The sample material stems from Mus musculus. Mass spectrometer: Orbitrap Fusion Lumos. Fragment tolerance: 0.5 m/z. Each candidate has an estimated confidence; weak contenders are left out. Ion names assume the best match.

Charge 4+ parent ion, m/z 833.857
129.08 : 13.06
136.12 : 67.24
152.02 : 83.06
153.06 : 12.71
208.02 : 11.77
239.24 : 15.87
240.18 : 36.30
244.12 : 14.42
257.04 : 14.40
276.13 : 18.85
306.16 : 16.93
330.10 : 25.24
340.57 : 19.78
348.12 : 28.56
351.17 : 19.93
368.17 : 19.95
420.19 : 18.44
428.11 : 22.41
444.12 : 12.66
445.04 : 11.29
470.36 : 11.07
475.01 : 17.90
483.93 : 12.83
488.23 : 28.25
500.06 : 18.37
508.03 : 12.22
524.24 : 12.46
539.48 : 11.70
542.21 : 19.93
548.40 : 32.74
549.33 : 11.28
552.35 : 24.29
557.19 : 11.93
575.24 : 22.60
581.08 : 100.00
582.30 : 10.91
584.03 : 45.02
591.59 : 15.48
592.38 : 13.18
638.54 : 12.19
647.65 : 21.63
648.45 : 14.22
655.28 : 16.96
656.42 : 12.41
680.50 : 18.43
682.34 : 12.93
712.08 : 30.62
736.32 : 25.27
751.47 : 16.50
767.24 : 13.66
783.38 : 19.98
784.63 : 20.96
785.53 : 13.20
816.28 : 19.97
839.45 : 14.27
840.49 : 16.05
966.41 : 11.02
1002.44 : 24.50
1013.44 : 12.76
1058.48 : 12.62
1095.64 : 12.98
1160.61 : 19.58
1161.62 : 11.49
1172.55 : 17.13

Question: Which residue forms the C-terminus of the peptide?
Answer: Lysine, symbol K.

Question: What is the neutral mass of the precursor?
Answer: Evaluating 4 × (m/z − 1.00728) gives 3331.399 Da.

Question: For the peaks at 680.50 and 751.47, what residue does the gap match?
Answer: Difference 70.97, in line with alanine (A) (residue mass 71.04).

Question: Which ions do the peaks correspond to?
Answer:
m/z 276.13: y2
m/z 488.23: y4
m/z 655.28: y5
m/z 1013.44: y8
m/z 208.02: b3^2
m/z 552.35: b4
m/z 680.50: b5
m/z 340.57: b5^2
m/z 751.47: b6
m/z 966.41: b8
m/z 483.93: b8^2
m/z 1095.64: b9
m/z 548.40: b9^2
m/z 584.03: b10^2
m/z 712.08: b12^2
m/z 1160.61: b20^2
m/z 129.08: y1-H2O
m/z 557.19: y5-H3PO4
m/z 1002.44: y9-H3PO4
m/z 1172.55: y11-H3PO4

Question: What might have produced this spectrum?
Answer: EREHQASQEAQQQQQQQGLSDQDS(ph)PDEK
How sure: 95%

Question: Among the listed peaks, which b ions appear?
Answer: b3, b4, b5, b6, b8, b9, b10, b12 and b20.

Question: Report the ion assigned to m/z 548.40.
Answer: The signal at m/z 548.40 corresponds to b9^2, namely the first 9 residues (EREHQASQE), charge 2+.